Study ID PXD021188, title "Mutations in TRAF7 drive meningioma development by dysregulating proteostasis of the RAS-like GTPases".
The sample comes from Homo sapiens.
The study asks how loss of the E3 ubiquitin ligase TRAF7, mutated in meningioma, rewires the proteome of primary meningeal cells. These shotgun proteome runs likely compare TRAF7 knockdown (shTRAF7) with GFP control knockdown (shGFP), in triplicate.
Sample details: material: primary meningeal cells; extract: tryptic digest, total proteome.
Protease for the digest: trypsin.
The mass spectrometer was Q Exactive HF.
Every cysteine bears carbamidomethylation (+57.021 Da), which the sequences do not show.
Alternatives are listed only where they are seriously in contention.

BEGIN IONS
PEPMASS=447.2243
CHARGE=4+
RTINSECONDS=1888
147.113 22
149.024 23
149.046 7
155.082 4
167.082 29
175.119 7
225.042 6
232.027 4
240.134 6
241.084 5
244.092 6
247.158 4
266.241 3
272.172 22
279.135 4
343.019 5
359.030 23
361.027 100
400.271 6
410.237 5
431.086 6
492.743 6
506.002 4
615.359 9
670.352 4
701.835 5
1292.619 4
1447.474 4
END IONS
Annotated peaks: 175.12 (y1 +R), 272.17 (y2 +P), 400.27 (y3 +K), 615.36 (y5 +SQ), 670.35 (b6), 492.74 (y8-NH3^2), 240.13 (b2-NH3), 410.24 (b4-NH3)
Candidate sequences:
1. KQGINEDQEESQKPR, probability 90%
Modifications: none
Elemental formula: C72H120N24O29
Monoisotopic mass: 1784.8653 Da
Error: +1.6 ppm
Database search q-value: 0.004
Neutral mass: 1784.868 Da
Order taken from the database: K1-E6, D7-E10, S11-Q12